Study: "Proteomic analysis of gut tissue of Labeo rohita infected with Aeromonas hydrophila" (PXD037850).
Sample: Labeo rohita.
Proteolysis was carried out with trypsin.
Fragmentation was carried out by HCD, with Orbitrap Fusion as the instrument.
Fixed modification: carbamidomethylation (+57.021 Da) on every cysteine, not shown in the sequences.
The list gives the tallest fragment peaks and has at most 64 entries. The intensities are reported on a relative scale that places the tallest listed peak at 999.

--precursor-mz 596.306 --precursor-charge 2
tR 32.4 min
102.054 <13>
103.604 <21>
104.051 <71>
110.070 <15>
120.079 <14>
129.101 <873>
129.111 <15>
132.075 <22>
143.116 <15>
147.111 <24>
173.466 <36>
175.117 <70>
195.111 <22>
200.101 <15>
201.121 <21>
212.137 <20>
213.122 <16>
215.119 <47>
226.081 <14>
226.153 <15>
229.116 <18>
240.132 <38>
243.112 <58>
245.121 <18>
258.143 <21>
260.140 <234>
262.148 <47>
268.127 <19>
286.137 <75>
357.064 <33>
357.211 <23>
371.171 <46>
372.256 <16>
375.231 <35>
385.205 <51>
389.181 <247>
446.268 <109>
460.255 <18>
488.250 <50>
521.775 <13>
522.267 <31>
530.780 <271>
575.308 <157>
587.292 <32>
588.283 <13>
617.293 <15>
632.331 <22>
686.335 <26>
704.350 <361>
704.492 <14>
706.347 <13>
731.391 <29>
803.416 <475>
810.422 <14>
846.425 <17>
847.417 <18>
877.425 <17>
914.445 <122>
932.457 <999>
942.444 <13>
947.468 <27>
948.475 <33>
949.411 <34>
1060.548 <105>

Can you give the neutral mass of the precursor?
Neutral mass = 2 × (m/z − 1.00728) = 1190.597 Da.

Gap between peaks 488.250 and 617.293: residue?
For a gap of 129.043, the match is glutamate (E), with residue mass 129.043.

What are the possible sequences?
MKEVEEAISR
Chance of being right: 0.99

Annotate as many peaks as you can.
imm. E (102.05), imm. M (104.05), imm. R (129.11), y1 (175.12), internal-IS (201.12), internal-EV (229.12), internal-KE-H2O (240.13), b2-NH3 (243.11), y2-NH3 (245.12), internal-KE (258.14), b2 (260.14), y2 (262.15), internal-KEV (357.21), b3-H2O (371.17), y3 (375.23), b3 (389.18), y4 (446.27), a4 (460.26), b4 (488.25), y9-H2O(2+) (521.78), y9-NH3(2+) (522.27), y9(2+) (530.78), y5 (575.31), parent-H2O(2+) (587.29), b5 (617.29), y6-H2O (686.34), y6 (704.35), y7 (803.42), y8-H2O (914.45), y8 (932.46), y9 (1060.55)

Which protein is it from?
Serpin domain-containing protein (H4Q32_014542, A0ABQ8LPJ8), residues 313 to 322.

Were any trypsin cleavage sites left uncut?
1, namely after K2.